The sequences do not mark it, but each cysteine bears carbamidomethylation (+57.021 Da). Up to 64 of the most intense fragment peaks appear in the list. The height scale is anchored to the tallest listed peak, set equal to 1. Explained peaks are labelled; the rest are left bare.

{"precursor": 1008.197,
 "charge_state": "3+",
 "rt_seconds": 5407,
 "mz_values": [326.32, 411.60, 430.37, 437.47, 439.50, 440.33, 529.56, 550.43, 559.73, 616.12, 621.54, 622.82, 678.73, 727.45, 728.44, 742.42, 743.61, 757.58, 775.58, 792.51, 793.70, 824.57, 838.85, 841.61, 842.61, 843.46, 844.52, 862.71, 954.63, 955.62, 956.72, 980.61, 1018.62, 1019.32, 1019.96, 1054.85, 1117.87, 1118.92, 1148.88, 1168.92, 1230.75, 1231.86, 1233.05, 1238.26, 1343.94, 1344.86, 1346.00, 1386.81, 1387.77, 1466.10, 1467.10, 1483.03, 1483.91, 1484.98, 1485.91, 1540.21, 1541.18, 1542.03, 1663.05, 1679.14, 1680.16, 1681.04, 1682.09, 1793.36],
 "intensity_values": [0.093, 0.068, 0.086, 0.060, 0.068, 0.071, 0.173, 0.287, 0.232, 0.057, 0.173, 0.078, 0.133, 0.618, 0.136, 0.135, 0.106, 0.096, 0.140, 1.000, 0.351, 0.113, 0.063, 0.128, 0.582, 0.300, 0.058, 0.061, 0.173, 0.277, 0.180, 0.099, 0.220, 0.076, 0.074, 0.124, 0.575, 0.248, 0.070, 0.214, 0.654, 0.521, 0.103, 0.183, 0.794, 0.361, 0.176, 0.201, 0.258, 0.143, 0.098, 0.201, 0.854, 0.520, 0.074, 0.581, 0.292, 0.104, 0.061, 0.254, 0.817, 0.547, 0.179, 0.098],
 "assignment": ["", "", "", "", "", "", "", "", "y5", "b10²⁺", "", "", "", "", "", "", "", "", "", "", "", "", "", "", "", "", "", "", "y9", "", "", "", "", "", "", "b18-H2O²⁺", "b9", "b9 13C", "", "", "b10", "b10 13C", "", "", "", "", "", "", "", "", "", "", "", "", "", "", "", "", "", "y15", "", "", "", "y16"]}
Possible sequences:
* QQEEAEWESINVLLMMHGLKPLSLVK (40%)
* HIADLAGNPDLILPVPAFNVINGGSHAGNK selected as M+1 (15%)
* HIADLAGNPEVILPVPAFNVINGGSHAGNK selected as M+1 (10%)
The fragments do not clearly separate these candidates.
Observed mass: 3021.569 Da

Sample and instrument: Proteins were cut into peptides with trypsin. MS2 resolution: low (0.5 m/z tolerance).